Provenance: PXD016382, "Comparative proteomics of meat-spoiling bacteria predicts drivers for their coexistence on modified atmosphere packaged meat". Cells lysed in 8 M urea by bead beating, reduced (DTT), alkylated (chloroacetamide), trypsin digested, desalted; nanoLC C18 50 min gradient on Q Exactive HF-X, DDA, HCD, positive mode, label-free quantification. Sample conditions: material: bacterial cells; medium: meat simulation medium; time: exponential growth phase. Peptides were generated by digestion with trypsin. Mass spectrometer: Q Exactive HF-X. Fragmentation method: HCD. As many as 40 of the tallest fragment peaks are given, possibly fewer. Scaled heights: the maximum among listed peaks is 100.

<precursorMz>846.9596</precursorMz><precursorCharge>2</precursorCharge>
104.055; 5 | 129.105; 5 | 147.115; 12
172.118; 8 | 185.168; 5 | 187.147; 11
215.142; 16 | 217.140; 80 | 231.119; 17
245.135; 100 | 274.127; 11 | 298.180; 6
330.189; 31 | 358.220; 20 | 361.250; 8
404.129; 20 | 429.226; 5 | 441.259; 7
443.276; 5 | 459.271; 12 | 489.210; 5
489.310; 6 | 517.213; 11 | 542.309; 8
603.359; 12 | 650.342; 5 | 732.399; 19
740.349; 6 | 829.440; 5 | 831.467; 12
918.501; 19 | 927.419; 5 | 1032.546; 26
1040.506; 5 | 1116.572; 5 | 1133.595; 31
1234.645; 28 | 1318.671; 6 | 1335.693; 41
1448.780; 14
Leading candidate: MIITTTNSVENQTIK
Probability: 99%
Molecular formula: C71H125N19O26S
Cleavages seen: 12 of 14
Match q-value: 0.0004
Neutral mass: 1691.905 Da
Order not fixed by the main ion series: M1-I2, T13-I14
Interpreted peaks:
b2	245.135
a2	217.140
y12	1335.693
y10	1133.595
y11	1234.645
y9	1032.546
b3	358.220
y6	732.399
y8	918.501
IT internal	215.142
y13	1448.780
y1	147.115
y7	831.467
b4	459.271
y5	603.359
IT-CO internal	187.147
b5-H2O	542.309
y3	361.250
b4-H2O	441.259
y12-NH3	1318.671
y4	489.310
imm M	104.055
y1-H2O	129.105
y10-NH3	1116.572